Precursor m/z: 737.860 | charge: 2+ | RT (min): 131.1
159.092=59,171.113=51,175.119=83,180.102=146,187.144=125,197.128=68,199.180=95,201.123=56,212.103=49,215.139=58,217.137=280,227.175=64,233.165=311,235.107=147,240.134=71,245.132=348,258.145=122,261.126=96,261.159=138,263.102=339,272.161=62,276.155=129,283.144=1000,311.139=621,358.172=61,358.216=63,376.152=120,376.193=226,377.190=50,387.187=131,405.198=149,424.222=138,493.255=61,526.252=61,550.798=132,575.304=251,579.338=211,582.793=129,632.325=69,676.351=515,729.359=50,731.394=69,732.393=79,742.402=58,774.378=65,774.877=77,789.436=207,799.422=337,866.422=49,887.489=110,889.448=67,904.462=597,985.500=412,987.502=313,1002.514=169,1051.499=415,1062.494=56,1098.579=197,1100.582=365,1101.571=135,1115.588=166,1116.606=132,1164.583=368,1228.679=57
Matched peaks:
* 276.155 = y2 +EK
* 405.198 = y3 +E
* 575.304 = y5 +GI
* 676.351 = y6 +T
* 789.436 = y7 +I
* 904.462 = y8 +D
* 1051.499 = y9 +M(+15.99)
* 526.252 = y9^2
* 1164.583 = y10 +L
* 582.793 = y10^2
* 311.139 = b2 +YF
* 424.222 = b3 +L
* 258.145 = y2-18
* 387.187 = y3-18
* 987.502 = y9-64
* 1100.582 = y10-64
* 550.798 = y10-64^2
* 283.144 = a2
* 171.113 = int(GI)
* 187.144 = int(IT-28)
* 197.128 = int(IT-18)
* 215.139 = int(IT)
* 233.165 = int(FL-28)
* 261.126 = int(LM(+15.99))
* 261.159 = int(FL)
* 272.161 = int(ITG)
* 376.152 = int(LM(+15.99)D)
Leading candidate: YFLM(+15.99)DITGIEEK [very strong]
Formula: C67H103N13O22S | Intensity explained: 58% | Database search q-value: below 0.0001

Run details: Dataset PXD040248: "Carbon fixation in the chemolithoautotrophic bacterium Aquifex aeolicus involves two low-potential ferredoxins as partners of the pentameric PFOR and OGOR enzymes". The sample derives from Aquifex aeolicus. The digest was prepared with trypsin. MS instrument: Q Exactive | fragmentation: HCD.